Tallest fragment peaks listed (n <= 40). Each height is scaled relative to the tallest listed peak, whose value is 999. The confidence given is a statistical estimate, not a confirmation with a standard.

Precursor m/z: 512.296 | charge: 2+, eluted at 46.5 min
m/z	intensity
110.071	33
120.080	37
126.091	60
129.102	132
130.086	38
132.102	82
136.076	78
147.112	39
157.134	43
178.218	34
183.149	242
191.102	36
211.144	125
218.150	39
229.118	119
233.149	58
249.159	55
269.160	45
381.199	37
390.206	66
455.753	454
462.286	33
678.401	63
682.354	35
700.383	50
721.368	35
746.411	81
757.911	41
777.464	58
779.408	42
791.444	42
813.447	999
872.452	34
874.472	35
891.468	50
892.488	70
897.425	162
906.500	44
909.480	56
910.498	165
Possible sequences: {"LPPRPETTI": "99%"}
Explained intensity: 58%
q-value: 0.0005
Neutral mass: 1022.577 Da
Residues whose order the peaks leave open: P3-T7
Labelled peaks: 132.102 (y_1+), 183.149 (a_2+), 211.144 (b_2+), 233.149 (y_2+), 455.753 (y_8++), 682.354 (internal PRPETT), 791.444 (b_7+), 813.447 (y_7+), 874.472 (b_8-H2O+), 892.488 (b_8+), 910.498 (y_8+)

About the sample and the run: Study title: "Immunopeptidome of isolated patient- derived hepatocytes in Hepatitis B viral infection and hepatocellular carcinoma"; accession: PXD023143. Organism of origin: Homo sapiens. Conditions of this sample: extract: HLA-I bound peptides (immunoprecipitation). The peptides were analyzed without enzymatic digestion. Precursors were fragmented using HCD; instrument: Orbitrap Fusion Lumos.